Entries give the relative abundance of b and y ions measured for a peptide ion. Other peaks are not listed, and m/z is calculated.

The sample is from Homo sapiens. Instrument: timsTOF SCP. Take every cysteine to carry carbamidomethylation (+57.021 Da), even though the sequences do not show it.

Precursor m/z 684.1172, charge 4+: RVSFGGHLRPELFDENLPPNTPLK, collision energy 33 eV
274.15 50 b5^2
383.73 508 y7^2
547.30 188 b5
675.38 591 b12^2
766.45 502 y7
927.97 999 b16^2
984.51 265 b17^2

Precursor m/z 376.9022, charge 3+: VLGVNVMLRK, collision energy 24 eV
416.30 621 y3
547.34 999 y4
646.41 228 y5
760.45 383 y6
859.52 50 y7

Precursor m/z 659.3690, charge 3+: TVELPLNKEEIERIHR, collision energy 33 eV
330.17 964 b3
412.25 579 y6^2
443.25 303 b4
605.34 87 y9^2
718.90 415 y11^2
767.43 999 y12^2
767.43 497 b7
823.97 329 y13^2
888.49 376 y14^2
952.53 147 y7

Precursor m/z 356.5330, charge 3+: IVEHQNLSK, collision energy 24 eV
234.14 524 y2
240.13 548 b4^2
347.23 725 y3
363.70 999 y6^2
461.27 262 y4
477.75 695 y8^2
589.33 615 y5
721.36 566 b6
726.39 378 y6
855.43 719 y7